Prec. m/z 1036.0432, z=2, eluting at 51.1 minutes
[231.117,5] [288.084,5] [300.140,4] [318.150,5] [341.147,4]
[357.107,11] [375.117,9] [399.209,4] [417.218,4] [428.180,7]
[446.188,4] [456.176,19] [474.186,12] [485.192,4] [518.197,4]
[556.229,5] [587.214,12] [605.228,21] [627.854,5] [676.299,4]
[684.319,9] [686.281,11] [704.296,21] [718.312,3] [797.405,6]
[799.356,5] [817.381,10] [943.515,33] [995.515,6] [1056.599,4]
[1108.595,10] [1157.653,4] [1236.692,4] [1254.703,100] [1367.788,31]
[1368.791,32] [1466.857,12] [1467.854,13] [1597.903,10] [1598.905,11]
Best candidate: DGDSVMVLPTIPEEEAKKL (99%)
Calculated mass: 2070.0555 Da; Cleavages seen: 9 of 18; From protein: Peroxiredoxin-6 (PRDX6, P30041); Protein's organism: Homo sapiens; Measured neutral mass: 2070.072 Da; Order taken from the database: D1-D3, P12-L19
Labelled peaks:
1254.703: y11
943.515: y8
1368.791: y12 13C
1367.788: y12
605.228: b6
704.296: b7
456.176: b5-H2O
1467.854: y13 13C
587.214: b6-H2O
1466.857: y13
474.186: b5
1598.905: y14 13C
357.107: b4-H2O
686.281: b7-H2O
817.381: b8
1597.903: y14
684.319: internal-PEEEAK
375.117: b4
318.150: internal-SVM
556.229: internal-PEEEA
288.084: b3
231.117: internal-VM
627.854: y11 2+
446.188: a5
1236.692: y11-H2O
417.218: internal-SVMV
300.140: internal-SVM-H2O
485.192: internal-PEEE
676.299: a7
1056.599: y9
1157.653: y10

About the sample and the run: The sample was prepared from Homo sapiens. Fragmentation was carried out by HCD.